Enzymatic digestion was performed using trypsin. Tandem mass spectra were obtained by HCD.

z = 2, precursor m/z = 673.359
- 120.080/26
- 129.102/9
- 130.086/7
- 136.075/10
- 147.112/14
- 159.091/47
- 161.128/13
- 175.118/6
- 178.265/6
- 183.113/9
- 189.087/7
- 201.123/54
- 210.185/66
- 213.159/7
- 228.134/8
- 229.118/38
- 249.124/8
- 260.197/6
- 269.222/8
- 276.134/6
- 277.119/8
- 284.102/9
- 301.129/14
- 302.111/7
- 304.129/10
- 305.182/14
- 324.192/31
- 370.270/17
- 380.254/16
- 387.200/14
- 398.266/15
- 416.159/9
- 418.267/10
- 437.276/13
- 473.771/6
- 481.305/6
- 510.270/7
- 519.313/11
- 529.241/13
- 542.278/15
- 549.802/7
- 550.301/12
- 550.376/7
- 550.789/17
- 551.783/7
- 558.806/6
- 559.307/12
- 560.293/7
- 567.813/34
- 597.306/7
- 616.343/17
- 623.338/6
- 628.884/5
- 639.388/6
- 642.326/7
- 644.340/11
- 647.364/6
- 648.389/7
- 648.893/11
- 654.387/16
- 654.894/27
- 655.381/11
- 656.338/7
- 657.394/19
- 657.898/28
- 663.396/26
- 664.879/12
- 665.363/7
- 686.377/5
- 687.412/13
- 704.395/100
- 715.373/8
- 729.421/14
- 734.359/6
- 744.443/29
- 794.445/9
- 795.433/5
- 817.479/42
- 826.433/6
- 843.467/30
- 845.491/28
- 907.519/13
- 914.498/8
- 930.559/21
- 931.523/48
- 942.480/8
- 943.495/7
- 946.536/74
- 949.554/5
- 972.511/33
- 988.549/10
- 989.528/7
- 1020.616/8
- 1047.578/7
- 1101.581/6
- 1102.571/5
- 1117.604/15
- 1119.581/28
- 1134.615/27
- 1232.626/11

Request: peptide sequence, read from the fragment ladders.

The precursor at m/z 673.359 with charge 2+ has a neutral mass of 1344.703 Da.

y ladder from the C-terminus, baseline water + proton = 19.018:
y1 147.112: +128.094 = K
y3 305.182: +158.070 = a mass that would fit A + S, or G + T
y4 418.267: +113.085 = L/I
y5 519.313: +101.046 = T
y6 647.364: +128.051 = Q
y7 704.395: +57.031 = G
y8 817.479: +113.084 = L/I
y9 931.523: +114.044 = N
y10 1117.604: +186.081 = W
y11 1232.626: +115.022 = D
Gap from the last y ion to MH+: 113.08 = L/I

b series, read from the N-terminus, beginning at a proton (1.007):
b2 229.118: +228.111 = a mass that would fit D + L/I, or E + V, or M + P
b4 529.241: +300.123 = a mass that would fit H + Y, or N + W
b5 642.326: +113.085 = L/I

So far the sequence reads LDWNLGQTL{158.070}K, with masses in place of the unread parts. L is written for L/I.

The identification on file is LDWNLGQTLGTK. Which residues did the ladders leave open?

158.070 = GT (calculated 158.069)
The whole peptide comes to 1344.704 Da, against 1344.703 measured.

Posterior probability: 0.99
Ions assigned:
129.102	y1-H2O
130.086	y1-NH3
147.112	y1
159.091	immonium W
201.123	a2
229.118	b2
305.182	y3
324.192	y6²⁺
387.200	a3
416.159	internal-DWN
418.267	y4
519.313	y5
529.241	b4
550.301	y10-H2O²⁺
550.789	y10-NH3²⁺
559.307	y10²⁺
642.326	b5
647.364	y6
686.377	y7-H2O
704.395	y7
817.479	y8
914.498	y9-NH3
931.523	y9
1117.604	y10
1232.626	y11